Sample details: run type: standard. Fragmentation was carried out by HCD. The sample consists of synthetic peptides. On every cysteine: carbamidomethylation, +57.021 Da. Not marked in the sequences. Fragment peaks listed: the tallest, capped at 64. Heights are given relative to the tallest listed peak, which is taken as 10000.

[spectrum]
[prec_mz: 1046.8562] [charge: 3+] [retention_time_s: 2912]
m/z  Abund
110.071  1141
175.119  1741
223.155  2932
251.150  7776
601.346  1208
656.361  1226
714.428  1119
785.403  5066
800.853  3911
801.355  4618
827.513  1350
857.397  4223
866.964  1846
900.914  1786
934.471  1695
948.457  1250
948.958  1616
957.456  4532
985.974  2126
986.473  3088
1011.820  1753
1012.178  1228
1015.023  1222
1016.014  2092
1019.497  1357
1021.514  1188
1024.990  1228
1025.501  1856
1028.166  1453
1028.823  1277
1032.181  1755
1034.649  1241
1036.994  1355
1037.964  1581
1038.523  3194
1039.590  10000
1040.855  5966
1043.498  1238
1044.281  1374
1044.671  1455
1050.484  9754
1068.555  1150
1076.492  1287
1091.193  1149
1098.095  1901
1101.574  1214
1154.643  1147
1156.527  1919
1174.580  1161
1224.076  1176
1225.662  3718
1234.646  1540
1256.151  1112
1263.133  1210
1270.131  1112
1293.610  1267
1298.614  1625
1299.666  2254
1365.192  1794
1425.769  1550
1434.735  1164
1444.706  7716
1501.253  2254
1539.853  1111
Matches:
- HLCMECLGTRLNDISLGEPDLLAAGVQR | 99%
Modifications: only the fixed ones
Monoisotopic mass: 3137.5420 Da
Precursor mass error: +1.5 ppm
Share of listed intensity explained: 62%
Bonds covered: 15 of 27
Fragment ions: y(1) at 175.119, y(6) at 601.346, y(7) at 714.428, y(8) at 827.513, y(10) at 1039.590, y(12) at 1225.662, y(14) at 1425.769, y(21)^2+ at 1098.095, y(22)^2+ at 1154.643, y(23)^2+ at 1234.646, y(26)^2+ at 1444.706, y(27)^2+ at 1501.253, b(2) at 251.150, b(13)^2+ at 800.853, b(14)^2+ at 857.397, b(15)^2+ at 900.914, b(16)^2+ at 957.456, b(17)^2+ at 985.974, b(18)^2+ at 1050.484, b(20)^2+ at 1156.527, b(16)-H2O^2+ at 948.457, a(2) at 223.155, prec-H2O^3+ at 1040.855, imm. H at 110.071, b(13)^2+ isotope at 801.355, b(16)-H2O^2+ isotope at 948.958, b(17)^2+ isotope at 986.473